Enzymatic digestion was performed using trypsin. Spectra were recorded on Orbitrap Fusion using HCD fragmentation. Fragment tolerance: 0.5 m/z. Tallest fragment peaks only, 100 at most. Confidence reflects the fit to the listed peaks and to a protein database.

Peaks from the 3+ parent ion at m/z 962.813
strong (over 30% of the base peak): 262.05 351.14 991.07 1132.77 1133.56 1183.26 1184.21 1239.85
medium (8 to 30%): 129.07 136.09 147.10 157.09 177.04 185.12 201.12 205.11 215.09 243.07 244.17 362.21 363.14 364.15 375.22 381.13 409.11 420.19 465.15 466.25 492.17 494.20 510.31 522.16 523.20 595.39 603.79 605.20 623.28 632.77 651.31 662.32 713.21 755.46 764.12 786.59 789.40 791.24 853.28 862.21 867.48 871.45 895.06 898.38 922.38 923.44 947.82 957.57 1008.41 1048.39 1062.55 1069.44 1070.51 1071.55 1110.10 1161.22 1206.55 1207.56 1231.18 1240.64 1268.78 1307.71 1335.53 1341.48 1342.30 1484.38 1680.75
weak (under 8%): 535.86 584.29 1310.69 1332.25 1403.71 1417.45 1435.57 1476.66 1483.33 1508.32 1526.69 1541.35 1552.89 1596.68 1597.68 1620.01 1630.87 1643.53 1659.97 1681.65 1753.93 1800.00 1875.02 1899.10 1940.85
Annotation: y1 = 147.10 | y3 = 351.14 | y4 = 465.15 | y18²⁺ = 991.07 | y19²⁺ = 1048.39 | y21²⁺ = 1132.77 | y21³⁺ = 755.46 | y23²⁺ = 1239.85 | y25²⁺ = 1341.48 | y25³⁺ = 895.06 | b2 = 205.11 | b3 = 262.05 | b4 = 409.11 | b6 = 623.28 | b8 = 791.24 | b14 = 1435.57 | b20²⁺ = 1062.55 | b24²⁺ = 1268.78 | y1-H2O = 129.07 | b3-H2O = 244.17 | b6-H2O = 605.20 | b21-H2O²⁺ = 1110.10 | a2 = 177.04 | a4 = 381.13 | a5 = 494.20 | y5 or b5 = 522.16 | y22³⁺ or b22³⁺ = 789.40 | y22²⁺ or b22²⁺ = 1183.26
Peptide: GFGFITPADGSK(carb)DVFVHFSAIQGNGFK
Reliability: 75%
Observed mass: 2885.417 Da